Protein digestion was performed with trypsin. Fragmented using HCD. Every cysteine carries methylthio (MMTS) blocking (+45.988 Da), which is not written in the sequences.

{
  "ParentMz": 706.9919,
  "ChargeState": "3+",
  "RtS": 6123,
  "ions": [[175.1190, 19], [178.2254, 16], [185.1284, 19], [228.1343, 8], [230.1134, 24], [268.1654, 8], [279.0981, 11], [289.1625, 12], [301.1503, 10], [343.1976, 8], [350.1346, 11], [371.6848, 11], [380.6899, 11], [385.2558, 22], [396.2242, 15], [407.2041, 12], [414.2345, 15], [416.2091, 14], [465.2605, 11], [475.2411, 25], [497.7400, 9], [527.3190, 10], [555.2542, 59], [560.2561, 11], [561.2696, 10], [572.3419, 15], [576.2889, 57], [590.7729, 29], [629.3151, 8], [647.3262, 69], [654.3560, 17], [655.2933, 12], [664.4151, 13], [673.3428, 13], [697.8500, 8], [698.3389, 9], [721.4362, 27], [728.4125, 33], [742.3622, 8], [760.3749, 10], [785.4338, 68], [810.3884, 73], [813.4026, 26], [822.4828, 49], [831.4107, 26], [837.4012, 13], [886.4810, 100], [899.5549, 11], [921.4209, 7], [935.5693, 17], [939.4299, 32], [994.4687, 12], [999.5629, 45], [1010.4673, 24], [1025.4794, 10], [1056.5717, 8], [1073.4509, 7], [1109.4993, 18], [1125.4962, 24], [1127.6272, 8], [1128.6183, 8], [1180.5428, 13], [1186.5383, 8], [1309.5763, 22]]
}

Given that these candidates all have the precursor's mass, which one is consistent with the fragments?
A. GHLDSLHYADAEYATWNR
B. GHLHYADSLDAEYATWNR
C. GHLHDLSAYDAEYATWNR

C

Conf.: 99%
Assignments: 175.1190 [y1]; 279.0981 [YD internal]; 289.1625 [y2]; 350.1346 [AYD internal]; 371.6848 [b7-H2O^2]; 380.6899 [b7^2]; 407.2041 [b8-H2O^2]; 416.2091 [b8^2]; 475.2411 [y3]; 497.7400 [b9^2]; 555.2542 [b10^2]; 560.2561 [b5]; 576.2889 [y4]; 590.7729 [b11^2]; 629.3151 [y5-H2O]; 647.3262 [y5]; 655.2933 [b12^2]; 673.3428 [b6]; 742.3622 [b7-H2O]; 760.3749 [b7]; 810.3884 [y6]; 813.4026 [b8-H2O]; 831.4107 [b8]; 921.4209 [y7-H2O]; 939.4299 [y7]; 994.4687 [b9]; 1010.4673 [y8]; 1109.4993 [b10]; 1125.4962 [y9]; 1180.5428 [b11]; 1309.5763 [b12]
Further peaks fit a co-eluting peptide: LATQLTGPVM(ox)PIR (2+, m/z 706.90): 185.1284 [b2]; 385.2558 [y3]; 414.2345 [b4]; 527.3190 [b5]; 728.4125 [y6]; 785.4338 [y7]; 886.4810 [y8]; 999.5629 [y9]; 1127.6272 [y10]